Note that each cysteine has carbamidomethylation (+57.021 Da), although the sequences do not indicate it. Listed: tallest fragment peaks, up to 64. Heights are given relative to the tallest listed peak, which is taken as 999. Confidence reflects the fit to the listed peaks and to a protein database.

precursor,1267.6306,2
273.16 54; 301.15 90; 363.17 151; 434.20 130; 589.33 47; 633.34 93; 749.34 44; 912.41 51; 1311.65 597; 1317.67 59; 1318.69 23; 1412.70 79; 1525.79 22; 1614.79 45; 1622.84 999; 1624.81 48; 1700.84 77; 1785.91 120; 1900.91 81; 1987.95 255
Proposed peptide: YAQALSDYPLTPYLAYDELTAR
Est. probability: 90%
Molecular formula: C117H172N26O37; Monoisotopic mass: 2533.2377 Da; Backbone bonds with an ion: 10 of 21; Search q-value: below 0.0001; Residues the ladder does not order: Y1-Q3, P12-D17, E18-R22
Ions assigned: 589.33 -> y5, 1311.65 -> y11, 1412.70 -> y12, 1525.79 -> y13, 1622.84 -> y14, 1785.91 -> y15, 1900.91 -> y16, 1987.95 -> y17, 363.17 -> b3, 434.20 -> b4, 749.34 -> b7, 912.41 -> b8

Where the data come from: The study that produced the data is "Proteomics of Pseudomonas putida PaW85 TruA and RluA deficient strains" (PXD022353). Species of origin: Pseudomonas putida KT2440. Sample conditions: strain: PaW85 (KT2440 isogenic); material: whole cells; genotype: wild type; medium: M9 glucose + casamino acids; time: mid-log phase. Proteolysis: trypsin. The peptides were measured on LTQ Orbitrap XL.